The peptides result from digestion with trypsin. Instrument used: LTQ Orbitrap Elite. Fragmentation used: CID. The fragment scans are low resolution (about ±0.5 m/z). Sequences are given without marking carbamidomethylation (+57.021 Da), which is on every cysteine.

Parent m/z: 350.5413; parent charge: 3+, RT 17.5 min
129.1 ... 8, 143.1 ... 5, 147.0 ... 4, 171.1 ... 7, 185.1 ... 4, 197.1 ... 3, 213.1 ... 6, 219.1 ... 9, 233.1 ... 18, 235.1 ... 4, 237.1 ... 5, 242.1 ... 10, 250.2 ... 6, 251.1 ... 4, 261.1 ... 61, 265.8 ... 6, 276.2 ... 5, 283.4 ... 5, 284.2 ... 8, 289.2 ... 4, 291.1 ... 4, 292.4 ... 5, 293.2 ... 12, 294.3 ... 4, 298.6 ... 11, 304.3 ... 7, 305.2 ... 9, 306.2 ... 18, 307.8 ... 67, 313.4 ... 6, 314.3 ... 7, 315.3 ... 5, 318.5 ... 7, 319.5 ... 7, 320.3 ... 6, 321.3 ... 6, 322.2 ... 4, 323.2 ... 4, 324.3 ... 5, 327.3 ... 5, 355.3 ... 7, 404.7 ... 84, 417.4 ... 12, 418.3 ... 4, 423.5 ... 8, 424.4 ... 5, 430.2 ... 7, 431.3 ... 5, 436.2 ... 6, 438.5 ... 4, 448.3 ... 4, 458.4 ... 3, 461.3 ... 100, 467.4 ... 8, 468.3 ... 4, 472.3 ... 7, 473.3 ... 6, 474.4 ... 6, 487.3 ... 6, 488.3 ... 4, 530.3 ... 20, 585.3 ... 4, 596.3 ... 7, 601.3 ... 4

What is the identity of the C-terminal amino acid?
K, that is, lysine.

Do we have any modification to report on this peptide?
No.

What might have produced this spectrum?
1) GAIVLPHGTGK	99%

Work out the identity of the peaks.
147.0,y1 +K
305.2,y3 +TG
596.3,y6 +PHG
298.6,y6^2+
404.7,y8^2+ +VL
461.3,y9^2+ +I
307.8,y9^3+
242.1,b3 +GAI

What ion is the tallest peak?
m/z 461.3 is labelled y9^2+, which refers to the last 9 residues (IVLPHGTGK), charge 2+.

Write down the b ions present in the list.
b3.